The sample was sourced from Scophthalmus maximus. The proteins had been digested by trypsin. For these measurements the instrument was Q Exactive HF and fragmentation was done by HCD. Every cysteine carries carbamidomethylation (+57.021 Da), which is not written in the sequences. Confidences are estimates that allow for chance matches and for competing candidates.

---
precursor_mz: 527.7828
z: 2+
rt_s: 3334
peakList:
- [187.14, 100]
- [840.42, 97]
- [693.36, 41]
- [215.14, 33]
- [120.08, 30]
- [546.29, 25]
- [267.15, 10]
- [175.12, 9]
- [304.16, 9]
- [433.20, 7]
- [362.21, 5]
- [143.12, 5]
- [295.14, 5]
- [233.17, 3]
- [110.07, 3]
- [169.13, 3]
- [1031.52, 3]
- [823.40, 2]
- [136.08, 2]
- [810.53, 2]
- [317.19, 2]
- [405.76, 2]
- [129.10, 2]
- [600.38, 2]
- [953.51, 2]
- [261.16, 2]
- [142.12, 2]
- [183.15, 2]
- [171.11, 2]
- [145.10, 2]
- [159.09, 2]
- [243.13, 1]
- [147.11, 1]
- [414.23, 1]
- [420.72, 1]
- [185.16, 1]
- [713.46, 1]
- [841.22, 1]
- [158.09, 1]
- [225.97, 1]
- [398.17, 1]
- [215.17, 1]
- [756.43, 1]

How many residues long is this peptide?
A total of 8 residues.

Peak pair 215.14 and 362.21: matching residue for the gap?
Gap: 147.07 | Match: phenylalanine (F) | Residue mass: 147.07

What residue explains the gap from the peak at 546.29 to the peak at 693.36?
They sit 147.07 apart, and that matches phenylalanine (F) (residue mass 147.07).

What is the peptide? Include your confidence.
TLFFLEER
Conf.: 0.99

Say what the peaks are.
120.08 -> imm F; 158.09 -> y1-NH3; 175.12 -> y1; 187.14 -> a2; 215.14 -> b2; 233.17 -> int LF-CO; 243.13 -> int LE; 261.16 -> int LF; 267.15 -> int FF-CO; 295.14 -> int FF; 304.16 -> y2; 362.21 -> b3; 420.72 -> y6++; 433.20 -> y3; 546.29 -> y4; 693.36 -> y5; 823.40 -> y6-NH3; 840.42 -> y6; 953.51 -> y7

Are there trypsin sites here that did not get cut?
Zero missed sites.

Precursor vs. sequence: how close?
Taking 527.7820 as the calculated m/z, the error equals +1.5 ppm.

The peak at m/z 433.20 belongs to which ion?
m/z 433.20 corresponds to y3, i.e. the last 3 residues (EER), charge 1+.

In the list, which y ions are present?
y1, y2, y3, y4, y5, y6 and y7.